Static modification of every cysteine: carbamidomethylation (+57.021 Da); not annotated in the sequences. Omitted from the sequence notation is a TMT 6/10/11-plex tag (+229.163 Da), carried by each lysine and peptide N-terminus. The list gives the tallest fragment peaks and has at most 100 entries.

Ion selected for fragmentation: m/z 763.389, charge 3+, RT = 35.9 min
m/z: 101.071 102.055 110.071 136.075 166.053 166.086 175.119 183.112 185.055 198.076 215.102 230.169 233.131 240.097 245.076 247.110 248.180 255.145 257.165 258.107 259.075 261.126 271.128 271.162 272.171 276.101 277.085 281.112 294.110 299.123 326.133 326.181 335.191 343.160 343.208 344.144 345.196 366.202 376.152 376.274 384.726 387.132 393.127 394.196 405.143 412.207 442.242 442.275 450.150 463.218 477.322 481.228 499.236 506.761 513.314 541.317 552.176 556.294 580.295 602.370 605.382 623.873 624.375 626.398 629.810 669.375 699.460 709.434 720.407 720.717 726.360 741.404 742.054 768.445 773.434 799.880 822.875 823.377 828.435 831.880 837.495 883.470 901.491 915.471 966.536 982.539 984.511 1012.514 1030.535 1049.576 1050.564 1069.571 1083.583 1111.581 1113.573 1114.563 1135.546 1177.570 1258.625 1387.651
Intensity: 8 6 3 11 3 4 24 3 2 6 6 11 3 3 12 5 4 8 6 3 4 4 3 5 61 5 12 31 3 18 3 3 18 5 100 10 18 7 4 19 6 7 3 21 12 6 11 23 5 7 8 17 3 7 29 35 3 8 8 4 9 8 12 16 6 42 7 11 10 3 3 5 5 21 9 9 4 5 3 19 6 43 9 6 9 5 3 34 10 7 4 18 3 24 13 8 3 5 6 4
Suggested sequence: DPVQVDEVM(+15.99)EQM(+15.99)LAVAPR
Probability correct: 99%
Formula: C94[13C]4H163N24[15N]O33S2
Calculated monoisotopic mass: 2287.1391 Da
Share of listed intensity explained: 64%
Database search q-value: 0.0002
Observed mass: 2287.145 Da
Order not shown by the fragments: P2-V3
Peak labels: y3 (343.21), y2 (272.17), b6 (883.47), b4 (669.38), b3 (541.32), b7 (1012.51), y5 (513.31), b8 (1111.58), y1 (175.12), y4 (442.28), b5 (768.45), b1 (345.20), y6 (626.40), y10-CH4SO (1113.57), internal M(+15.99)EQ (405.14), internal M(+15.99)E (277.09), internal DE (245.08), whole tag (230.17), y7-CH4SO (709.43), internal VDE (344.14), y9 (1030.54), y9-CH4SO (966.54), y7 (773.43), y8 (901.49), Q immonium (101.07), y2-NH3 (255.15), internal M(+15.99)EQ-H2O (387.13), y9-H2O++ (506.76), internal VD (215.10), y11-H2O++ (629.81), y8-CH4SO (837.50), b9 (1258.63), E immonium (102.06), y10 (1177.57), parent-CH4SO+++ (742.05), internal QVD (343.16), internal QM(+15.99) (276.10), internal VM(+15.99) (247.11), internal M(+15.99)E-H2O (259.08), internal M(+15.99)L (261.13), internal EVM(+15.99) (376.15), b10 (1387.65), internal M(+15.99)EQM(+15.99) (552.18), internal VDE-H2O (326.13), internal EQ (258.11), y3-NH3 (326.18), a7 (984.51), internal M(+15.99)L-CO (233.13), a8 (1083.58), internal EQ-H2O (240.10)

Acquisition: The analysed material came from Oceanidesulfovibrio marinus. Sample conditions: run type: fraction series; strain: CS1; material: cells. Digestion protease: trypsin. Which instrument and fragmentation? Q Exactive Plus and HCD.